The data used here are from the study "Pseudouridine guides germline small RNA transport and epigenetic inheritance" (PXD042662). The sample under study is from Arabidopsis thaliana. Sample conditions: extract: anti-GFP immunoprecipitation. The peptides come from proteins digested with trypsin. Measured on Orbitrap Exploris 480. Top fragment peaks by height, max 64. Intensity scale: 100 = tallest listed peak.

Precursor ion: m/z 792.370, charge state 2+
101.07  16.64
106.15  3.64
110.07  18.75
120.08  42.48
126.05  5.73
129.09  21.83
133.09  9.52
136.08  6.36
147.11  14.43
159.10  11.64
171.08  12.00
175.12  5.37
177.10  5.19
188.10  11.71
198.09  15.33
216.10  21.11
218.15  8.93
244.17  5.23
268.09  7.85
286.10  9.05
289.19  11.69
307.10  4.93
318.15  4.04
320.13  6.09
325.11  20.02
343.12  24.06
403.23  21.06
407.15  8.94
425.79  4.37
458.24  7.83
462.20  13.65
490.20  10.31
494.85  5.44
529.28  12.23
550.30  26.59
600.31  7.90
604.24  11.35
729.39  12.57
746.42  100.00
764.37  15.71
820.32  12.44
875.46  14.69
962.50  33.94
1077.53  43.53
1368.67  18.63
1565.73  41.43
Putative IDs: {"QSSGFDSEPVFNAAK": 0.99}
Mods: none | Chemical formula: C69H102N18O25 | Theoretical neutral mass: 1582.7264 Da | Matched intensity: 64% | Cleavages seen: 10 of 14 | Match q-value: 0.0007 | Termini: one end was not made by the enzyme
Peak labels: {"101.07": "a1", "120.08": "immonium F", "147.11": "y1", "188.10": "a2", "198.09": "b2-H2O", "216.10": "b2", "218.15": "y2", "286.10": "b3-NH3", "289.19": "y3", "320.13": "int GFD", "403.23": "y4", "407.15": "int SGFD", "458.24": "int PVFN", "490.20": "b5-NH3", "550.30": "y5", "604.24": "b6-H2O", "729.39": "y7-NH3", "746.42": "y7", "820.32": "b8-H2O", "875.46": "y8", "962.50": "y9", "1077.53": "y10", "1368.67": "y13"}